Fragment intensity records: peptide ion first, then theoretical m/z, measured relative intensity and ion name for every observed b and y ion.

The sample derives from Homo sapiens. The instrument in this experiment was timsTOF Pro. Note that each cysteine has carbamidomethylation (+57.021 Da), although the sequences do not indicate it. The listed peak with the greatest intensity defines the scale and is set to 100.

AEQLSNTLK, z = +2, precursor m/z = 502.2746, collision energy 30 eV
260.197: 57 = y2
361.245: 99 = y3
475.287: 33 = y4
529.262: 47 = b5
562.320: 51 = y5
675.404: 100 = y6
744.352: 78 = b7
803.462: 79 = y7

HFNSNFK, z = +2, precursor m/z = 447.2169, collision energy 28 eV
285.135: 96 = b2
294.181: 71 = y2
399.178: 66 = b3
408.224: 49 = y3
486.210: 32 = b4
495.256: 77 = y4
600.253: 35 = b5
609.299: 20 = y5
747.321: 100 = b6
756.367: 60 = y6

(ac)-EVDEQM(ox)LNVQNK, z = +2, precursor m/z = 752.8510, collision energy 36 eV
261.156: 100 = y2
389.214: 68 = y3
488.283: 54 = y4
602.326: 61 = y5
715.410: 74 = y6
1119.546: 57 = y9

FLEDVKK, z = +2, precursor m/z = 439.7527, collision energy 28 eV
261.160: 5 = b2
275.208: 12 = y2
374.276: 25 = y3
390.202: 3 = b3
489.303: 5 = y4
505.229: 7 = b4
604.298: 2 = b5
618.346: 100 = y5
731.430: 65 = y6
732.393: 4 = b6

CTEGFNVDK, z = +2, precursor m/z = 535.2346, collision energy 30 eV
262.140: 91 = y2
391.128: 43 = b3
475.251: 81 = y4
595.218: 54 = b5
622.320: 46 = y5
679.341: 100 = y6
808.384: 72 = y7
909.431: 64 = y8